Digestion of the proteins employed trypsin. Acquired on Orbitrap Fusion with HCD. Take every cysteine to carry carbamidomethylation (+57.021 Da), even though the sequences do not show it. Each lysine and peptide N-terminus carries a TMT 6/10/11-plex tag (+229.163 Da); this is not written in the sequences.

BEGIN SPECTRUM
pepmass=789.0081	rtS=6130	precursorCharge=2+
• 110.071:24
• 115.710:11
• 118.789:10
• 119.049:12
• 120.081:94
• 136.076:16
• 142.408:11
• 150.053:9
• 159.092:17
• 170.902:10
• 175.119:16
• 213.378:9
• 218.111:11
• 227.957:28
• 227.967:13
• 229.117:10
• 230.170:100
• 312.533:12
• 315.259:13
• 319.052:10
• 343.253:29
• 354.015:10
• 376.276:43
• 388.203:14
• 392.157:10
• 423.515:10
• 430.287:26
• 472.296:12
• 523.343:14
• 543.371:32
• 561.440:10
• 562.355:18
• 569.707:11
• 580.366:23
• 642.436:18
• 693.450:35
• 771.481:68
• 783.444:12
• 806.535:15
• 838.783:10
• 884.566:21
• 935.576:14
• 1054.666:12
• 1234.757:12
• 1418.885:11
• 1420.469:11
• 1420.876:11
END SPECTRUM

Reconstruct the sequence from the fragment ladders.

Precursor m/z 789.0081, charge 2+, neutral mass 1576.002 Da.

In the y series, reading runs from the C-terminus and begins at water plus a proton (19.018):
y1 376.276: +357.258 = K(+229.16)
y2 523.343: +147.067 = F
y3 580.366: +57.023 = G
y4 693.450: +113.084 = L/I
y5 806.535: +113.085 = L/I
y6 935.576: +129.041 = E
y ion 1234.757: +299.181 = a mass that would fit L/I + W
MH+ minus the last y ion: 342.25 = L/I with the terminal +229.16

b ions read from the N-terminal end; the starting point is a proton (1.007):
b1 343.253: +342.246 = L/I with the terminal +229.16
b2 430.287: +87.034 = S
b3 543.371: +113.084 = L/I
b4 642.436: +99.065 = V
b5 771.481: +129.045 = E
b6 884.566: +113.085 = L/I
b8 1054.666: +170.100 = a mass that would fit A + V, or G + L/I
Step from the final b ion to the whole peptide (MH+ - H2O): 504.33 = a mass that would fit F + K(+229.16)

Match: LSLVEILGFK, calculated mass 1576.001 Da. The ladders do not distinguish L from I.

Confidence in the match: confident
Matched peaks: 120.08 -> imm F, 229.12 -> internal VE, 230.17 -> whole tag, 315.26 -> a1, 343.25 -> b1, 376.28 -> y1, 430.29 -> b2, 523.34 -> y2, 543.37 -> b3, 562.36 -> y3-18, 580.37 -> y3, 642.44 -> b4, 693.45 -> y4, 771.48 -> b5, 806.54 -> y5, 884.57 -> b6, 935.58 -> y6, 1054.67 -> b8, 1234.76 -> y9